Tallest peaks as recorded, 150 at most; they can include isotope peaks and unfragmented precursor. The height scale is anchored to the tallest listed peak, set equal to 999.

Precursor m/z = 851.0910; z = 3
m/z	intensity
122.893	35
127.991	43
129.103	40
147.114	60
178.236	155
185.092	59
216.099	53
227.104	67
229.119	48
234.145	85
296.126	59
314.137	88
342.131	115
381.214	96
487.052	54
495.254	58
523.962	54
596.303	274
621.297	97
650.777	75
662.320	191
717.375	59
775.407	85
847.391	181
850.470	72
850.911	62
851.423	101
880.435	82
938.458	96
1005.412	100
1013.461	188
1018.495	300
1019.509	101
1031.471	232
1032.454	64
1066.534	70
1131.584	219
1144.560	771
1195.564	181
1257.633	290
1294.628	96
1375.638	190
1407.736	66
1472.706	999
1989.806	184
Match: KEFSEPEPSIIVEQDNITNFSK [99%]
Mods: none
Calculated monoisotopic mass: 2550.2490 Da
Precursor error: +0.9 ppm
Explained intensity: 49%
Cleavages seen: 13 of 21
Source protein: Uncharacterized protein LOC113501503 (LOC113501503, A0A7E5WCM8)
Position in protein: 89-110
Order not shown by the fragments: K1-E5, P6-E7, P8-S9, D15-I17
Peaks accounted for: y1-H2O 129.103, y1 147.114, int(PS) 185.092, int(TN) 216.099, int(EP) 227.104, int(VE) 229.119, y2 234.145, int(SEP-H2O) 296.126, int(SEP) 314.137, y3 381.214, y4 495.254, y5 596.303, b5 621.297, b7 847.391, y8 938.458, b9-H2O 1013.461, b9 1031.471, y9 1066.534, b10 1144.560, y10 1195.564, b11 1257.633, y11 1294.628, y12 1407.736

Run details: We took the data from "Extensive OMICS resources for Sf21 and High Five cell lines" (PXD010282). Organisms in this study: Spodoptera frugiperda and Trichoplusia ni. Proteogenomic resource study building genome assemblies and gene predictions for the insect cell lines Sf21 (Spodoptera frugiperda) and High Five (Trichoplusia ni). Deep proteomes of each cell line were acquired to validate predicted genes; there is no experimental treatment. Sample details: strain: High Five; material: cells; extract: tryptic peptides, high pH reversed-phase prefractionated; method: MaxQuant Andromeda peak list, HCD FTMS. Proteolytic enzyme: trypsin. Fragment peaks have been charge-reduced to 1+ wherever their charge could be determined.